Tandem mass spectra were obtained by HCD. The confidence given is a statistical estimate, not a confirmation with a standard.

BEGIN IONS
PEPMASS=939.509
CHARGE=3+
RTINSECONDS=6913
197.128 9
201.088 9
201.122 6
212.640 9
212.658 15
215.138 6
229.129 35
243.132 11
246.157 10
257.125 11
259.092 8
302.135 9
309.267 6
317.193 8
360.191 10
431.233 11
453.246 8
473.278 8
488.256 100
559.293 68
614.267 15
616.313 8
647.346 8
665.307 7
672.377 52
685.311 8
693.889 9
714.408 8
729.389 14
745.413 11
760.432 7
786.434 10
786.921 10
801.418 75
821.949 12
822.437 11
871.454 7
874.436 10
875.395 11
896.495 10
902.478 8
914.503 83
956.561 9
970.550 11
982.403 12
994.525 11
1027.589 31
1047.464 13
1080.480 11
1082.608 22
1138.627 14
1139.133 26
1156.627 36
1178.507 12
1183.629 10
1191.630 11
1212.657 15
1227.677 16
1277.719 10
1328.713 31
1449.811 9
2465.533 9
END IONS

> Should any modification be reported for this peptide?
No.

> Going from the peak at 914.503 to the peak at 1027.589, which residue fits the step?
The gap comes to 113.086. The residue that fits is leucine or isoleucine (L/I), residue mass 113.084.

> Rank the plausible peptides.
- GAGAPVYLAAVLEYLTAEILELAGNAAR, probability 99%

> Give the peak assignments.
int PV 197.128 | int AE 201.088 | int LT 215.138 | y(2)-NH3 229.129 | int LE 243.132 | y(2) 246.157 | b(4) 257.125 | int TAE 302.135 | y(3) 317.193 | int PVY 360.191 | y(4) 431.233 | b(6) 453.246 | int PVYL 473.278 | y(5) 488.256 | y(6) 559.293 | b(7) 616.313 | y(7) 672.377 | b(8) 729.389 | y(8) 801.418 | b(10) 871.454 | y(9)-H2O 896.495 | y(9) 914.503 | y(10) 1027.589 | y(11)-H2O 1138.627 | y(11) 1156.627 | b(13) 1212.657 | y(12) 1227.677 | y(13) 1328.713

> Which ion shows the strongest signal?
m/z 488.256, ion y(5), the last 5 residues (GNAAR), charge 1+.

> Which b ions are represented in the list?
b4, b6, b7, b8, b10 and b13.

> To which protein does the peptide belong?
Histone H2A type 1-B/E (H2AC4, P04908), residues 45 to 72; number of other genes with the same peptide: 9.